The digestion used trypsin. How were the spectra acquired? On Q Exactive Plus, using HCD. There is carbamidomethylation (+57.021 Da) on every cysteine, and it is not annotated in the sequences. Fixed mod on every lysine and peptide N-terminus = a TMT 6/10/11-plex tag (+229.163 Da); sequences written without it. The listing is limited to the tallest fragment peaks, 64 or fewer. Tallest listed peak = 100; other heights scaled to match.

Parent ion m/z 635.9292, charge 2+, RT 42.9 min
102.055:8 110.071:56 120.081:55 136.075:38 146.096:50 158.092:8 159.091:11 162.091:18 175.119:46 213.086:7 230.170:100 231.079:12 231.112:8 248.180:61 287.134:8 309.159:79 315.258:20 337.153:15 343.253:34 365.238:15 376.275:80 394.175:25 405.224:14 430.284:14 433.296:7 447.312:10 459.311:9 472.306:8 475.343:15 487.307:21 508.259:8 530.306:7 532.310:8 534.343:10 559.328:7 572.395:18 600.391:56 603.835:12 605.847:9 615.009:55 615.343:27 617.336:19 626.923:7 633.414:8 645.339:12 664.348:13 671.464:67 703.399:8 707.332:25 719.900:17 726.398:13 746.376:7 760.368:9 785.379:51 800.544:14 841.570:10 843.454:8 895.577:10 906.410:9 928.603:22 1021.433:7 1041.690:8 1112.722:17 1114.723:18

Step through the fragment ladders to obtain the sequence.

The precursor, m/z 635.9292 with charge state 2+, has neutral mass 1269.844 Da.

From the C-terminus, the y series, with water plus one proton (19.018) as its origin:
y1 376.275: +357.257 = K(+229.16)
y2 475.343: +99.068 = V
y4 671.464: +196.121 = tentatively P + V, order unknown
y6 841.570: +170.106 = tentatively A + V, or G + L/I, order unknown
y7 928.603: +87.033 = S
The last y ion falls 342.25 short of MH+, which corresponds to L/I with the terminal +229.16

The b ions, taken from the N-terminus, build up from a proton (1.007):
b1 343.253: +342.246 = L/I with the terminal +229.16
b2 430.284: +87.031 = S
b3 487.307: +57.023 = G
b4 600.391: +113.084 = L/I
b ion 895.577: +295.186 = residues not identified by this step
From the last b ion to the whole peptide (MH+, less water): 357.26 = K(+229.16)

So far the sequence reads LSGL<gap 196.121>VK, with masses in place of the unread parts. I and L are not distinguished.

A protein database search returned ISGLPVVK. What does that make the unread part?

- PV: calculated 196.121, observed 196.121
Calculated mass 1269.843 Da; observed 1269.844 Da.

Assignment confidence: secure
Identified fragments:
m/z 230.170: cleaved tag
m/z 376.275: y1+
m/z 671.464: y4+
m/z 600.391: b4+
m/z 343.253: b1+
m/z 928.603: y7+
m/z 487.307: b3+
m/z 315.258: a1+
m/z 572.395: a4+
m/z 475.343: y2+
m/z 430.284: b2+
m/z 841.570: y6+
m/z 895.577: b7+
m/z 459.311: a3+
m/z 626.923: parent-H2O++